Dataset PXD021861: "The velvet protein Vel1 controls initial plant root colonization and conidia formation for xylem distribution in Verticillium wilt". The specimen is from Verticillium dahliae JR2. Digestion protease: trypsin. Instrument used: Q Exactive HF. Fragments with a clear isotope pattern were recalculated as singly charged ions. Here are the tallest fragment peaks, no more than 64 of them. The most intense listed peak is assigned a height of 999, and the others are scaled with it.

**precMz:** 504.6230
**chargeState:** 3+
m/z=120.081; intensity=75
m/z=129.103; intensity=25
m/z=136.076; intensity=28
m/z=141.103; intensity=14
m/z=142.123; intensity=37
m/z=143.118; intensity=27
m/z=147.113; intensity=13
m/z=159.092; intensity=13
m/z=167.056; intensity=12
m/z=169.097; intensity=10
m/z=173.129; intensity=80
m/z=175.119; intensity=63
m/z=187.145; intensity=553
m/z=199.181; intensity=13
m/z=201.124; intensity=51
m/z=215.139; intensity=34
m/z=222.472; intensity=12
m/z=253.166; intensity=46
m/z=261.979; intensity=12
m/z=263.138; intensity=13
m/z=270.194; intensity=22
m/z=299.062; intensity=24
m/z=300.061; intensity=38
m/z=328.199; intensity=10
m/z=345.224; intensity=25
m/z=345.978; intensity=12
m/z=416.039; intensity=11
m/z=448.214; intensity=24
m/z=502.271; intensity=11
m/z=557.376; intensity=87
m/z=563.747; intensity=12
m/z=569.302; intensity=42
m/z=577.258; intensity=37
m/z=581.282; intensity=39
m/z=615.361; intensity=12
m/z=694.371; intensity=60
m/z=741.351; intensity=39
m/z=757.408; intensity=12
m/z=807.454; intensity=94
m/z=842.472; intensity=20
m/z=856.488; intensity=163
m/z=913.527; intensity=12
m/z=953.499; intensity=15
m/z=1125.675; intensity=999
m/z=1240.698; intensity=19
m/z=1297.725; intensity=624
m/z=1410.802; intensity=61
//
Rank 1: TIGDIRPSDLVLGR - very strong
Mods: none; Formula: C65H114N20O21; Monoisotopic mass: 1510.8467 Da; Intensity explained: 73%; Bonds covered: 8 of 13; Protein match: Enoyl reductase (ER) domain-containing protein (BJF96_g7692, A0A2J8BW76); Location: 87-100; Organism: Verticillium dahliae; Observed mass: 1510.847 Da; Order taken from the database: I5-R6, P7-D9, L10-V11, L12-G13
What each peak is: 175.12 is y1; 187.15 is a2; 215.14 is b2; 270.19 is int IR; 328.20 is y3-17; 345.22 is y3; 557.38 is y5; 856.49 is y8; 1125.68 is y10; 1240.70 is y11; 1297.73 is y12; 1410.80 is y13